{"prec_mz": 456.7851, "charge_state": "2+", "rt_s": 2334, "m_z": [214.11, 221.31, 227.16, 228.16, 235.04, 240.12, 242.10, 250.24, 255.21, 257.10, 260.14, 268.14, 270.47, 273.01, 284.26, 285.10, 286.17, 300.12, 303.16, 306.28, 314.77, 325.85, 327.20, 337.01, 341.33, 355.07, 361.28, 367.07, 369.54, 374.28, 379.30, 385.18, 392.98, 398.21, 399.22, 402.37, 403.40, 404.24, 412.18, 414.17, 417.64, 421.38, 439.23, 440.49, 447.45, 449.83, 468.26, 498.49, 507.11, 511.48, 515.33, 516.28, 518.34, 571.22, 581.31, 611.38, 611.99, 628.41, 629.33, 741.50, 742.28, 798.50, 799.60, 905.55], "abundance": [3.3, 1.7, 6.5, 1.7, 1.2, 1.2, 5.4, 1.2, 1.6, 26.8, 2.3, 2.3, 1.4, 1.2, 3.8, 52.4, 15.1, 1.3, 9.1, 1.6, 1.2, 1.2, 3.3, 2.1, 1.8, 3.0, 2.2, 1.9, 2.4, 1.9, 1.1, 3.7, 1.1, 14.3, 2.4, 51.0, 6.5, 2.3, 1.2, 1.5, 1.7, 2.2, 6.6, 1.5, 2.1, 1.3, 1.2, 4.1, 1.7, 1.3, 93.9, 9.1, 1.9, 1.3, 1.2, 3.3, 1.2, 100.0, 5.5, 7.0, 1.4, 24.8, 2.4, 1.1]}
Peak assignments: y4 (402.37), y5 +L (515.33), y6 +L (628.41), y8 +VA (798.50), b3 +NVA (285.10), b4 +L (398.21), y4-17 (385.18), y6-17 (611.38), b3-17 (268.14), a3 (257.10), b4 13C (399.22), y4 13C (403.40), y5 13C (516.28), y6 13C (629.33), y8 13C (799.60)
Peptide call: NVALLLGGR (prob. 65%) / NVLALLGGR (prob. 10%)
Measured neutral mass: 911.556 Da

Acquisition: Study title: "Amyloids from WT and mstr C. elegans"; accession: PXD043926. The sample was taken from Caenorhabditis elegans. Sample details: strain: N2; genotype: wild type; material: whole worms; time: young adult; extract: amyloid enrichment (water-recovered, NaCl-precipitated insoluble fraction). Protease used: trypsin. Run on Orbitrap Fusion Lumos, fragmented with HCD. Fragment m/z values are accurate only to about 0.5.